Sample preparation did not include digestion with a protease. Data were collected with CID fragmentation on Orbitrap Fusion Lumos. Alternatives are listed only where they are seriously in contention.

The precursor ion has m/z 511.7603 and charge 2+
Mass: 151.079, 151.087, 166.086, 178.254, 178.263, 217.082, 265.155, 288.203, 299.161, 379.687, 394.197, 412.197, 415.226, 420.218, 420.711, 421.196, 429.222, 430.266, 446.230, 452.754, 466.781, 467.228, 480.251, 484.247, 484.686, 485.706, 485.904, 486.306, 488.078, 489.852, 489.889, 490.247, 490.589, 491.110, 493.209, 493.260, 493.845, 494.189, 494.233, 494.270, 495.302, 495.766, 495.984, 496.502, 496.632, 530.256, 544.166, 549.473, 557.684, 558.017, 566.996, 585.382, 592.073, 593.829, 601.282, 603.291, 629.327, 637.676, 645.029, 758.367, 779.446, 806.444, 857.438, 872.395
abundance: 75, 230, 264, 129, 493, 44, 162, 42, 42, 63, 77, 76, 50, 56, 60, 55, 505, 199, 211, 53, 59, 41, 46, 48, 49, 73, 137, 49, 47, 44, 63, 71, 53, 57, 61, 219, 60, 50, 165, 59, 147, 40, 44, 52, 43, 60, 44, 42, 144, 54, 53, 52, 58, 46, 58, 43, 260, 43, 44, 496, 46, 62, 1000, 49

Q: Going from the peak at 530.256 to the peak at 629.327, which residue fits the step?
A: The residue mass of valine (V) is 99.068, which matches the gap of 99.071.

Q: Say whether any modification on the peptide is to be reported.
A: No modifications to list.

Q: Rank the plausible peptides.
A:
1) SEKGQVEVF, 99%

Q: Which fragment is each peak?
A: 166.09 = y1; 265.16 = y2; 394.20 = y3; 493.26 = y4; 806.44 = y7; 217.08 = b2; 530.26 = b5; 629.33 = b6; 758.37 = b7; 379.69 = b7++; 857.44 = b8; 429.22 = b8++; 420.22 = b8-H2O++; 420.71 = b8-NH3++

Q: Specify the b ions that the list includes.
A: b2, b5, b6, b7 and b8.

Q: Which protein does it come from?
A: Glutamate-rich WD repeat-containing protein 1 (GRWD1, Q9BQ67), residues 170 to 178.

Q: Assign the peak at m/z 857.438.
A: The ion observed at m/z 857.438 is b8. It represents the first 8 residues (SEKGQVEV), charge 1+.